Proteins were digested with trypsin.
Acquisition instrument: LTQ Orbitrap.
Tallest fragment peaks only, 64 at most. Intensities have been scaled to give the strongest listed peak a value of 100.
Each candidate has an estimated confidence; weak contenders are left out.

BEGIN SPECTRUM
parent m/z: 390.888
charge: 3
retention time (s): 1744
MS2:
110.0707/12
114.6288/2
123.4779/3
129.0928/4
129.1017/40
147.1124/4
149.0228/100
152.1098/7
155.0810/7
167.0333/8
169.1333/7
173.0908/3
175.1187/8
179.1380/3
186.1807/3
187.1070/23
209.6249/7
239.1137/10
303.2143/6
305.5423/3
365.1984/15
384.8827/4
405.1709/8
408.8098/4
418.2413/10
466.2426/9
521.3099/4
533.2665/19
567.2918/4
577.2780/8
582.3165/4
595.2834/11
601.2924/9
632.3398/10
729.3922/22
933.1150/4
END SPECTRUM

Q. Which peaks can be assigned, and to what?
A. y1 147.1124; y2 303.2143; y2++ 152.1098; y3 418.2413; y3++ 209.6249; y4 533.2665; y5 632.3398; y6 729.3922; y6++ 365.1984; y9++ 521.3099; y1-H2O 129.1017; a2 173.0908; prec-H2O+++ 384.8827

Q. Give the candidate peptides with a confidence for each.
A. EALKPVDDRK
Assignment confidence: confident

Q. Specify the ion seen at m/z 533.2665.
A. You are looking at y4 at m/z 533.2665, which corresponds to the last 4 residues (DDRK), charge 1+.

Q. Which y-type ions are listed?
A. y1, y2, y3, y4, y5, y6 and y9.

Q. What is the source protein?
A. High mobility group B protein 1 (HMGB1, O49595), residues 15 to 24 (not unique: other genes encoding it, 2).

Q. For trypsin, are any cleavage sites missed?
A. Missed after R9; count 1.